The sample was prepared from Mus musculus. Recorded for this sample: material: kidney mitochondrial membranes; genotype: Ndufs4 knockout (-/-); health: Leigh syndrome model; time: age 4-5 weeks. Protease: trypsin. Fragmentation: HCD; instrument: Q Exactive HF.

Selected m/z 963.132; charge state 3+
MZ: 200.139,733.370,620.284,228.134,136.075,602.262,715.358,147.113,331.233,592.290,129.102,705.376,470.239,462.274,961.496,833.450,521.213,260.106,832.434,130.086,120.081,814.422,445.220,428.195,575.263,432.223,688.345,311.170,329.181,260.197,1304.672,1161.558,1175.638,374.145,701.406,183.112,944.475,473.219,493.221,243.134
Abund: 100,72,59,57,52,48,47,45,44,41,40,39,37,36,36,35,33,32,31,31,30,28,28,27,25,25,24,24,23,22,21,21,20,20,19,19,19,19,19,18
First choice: NLTMEKSDLEMQYETLQEELMALK, very likely, 90%
Theoretical neutral mass: 2886.3701 Da; Share of listed intensity explained: 50%; Neutral mass: 2886.374 Da; Peptide ends: one end was not made by the enzyme; Order taken from the database: N1-L2, M4-E10, M11-Y13, T15-L16, E18-L20
Interpreted peaks: 147.113: y(1); 260.197: y(2); 331.233: y(3); 462.274: y(4); 833.450: y(7); 961.496: y(8); 1175.638: y(10); 1304.672: y(11); 228.134: b(2); 329.181: b(3); 1161.558: b(10); 129.102: y(1)-H2O; 130.086: y(1)-NH3; 944.475: y(8)-NH3; 311.170: b(3)-H2O; 200.139: a(2); 243.134: int. LE; 260.106: int. MQ; 136.075: immonium Y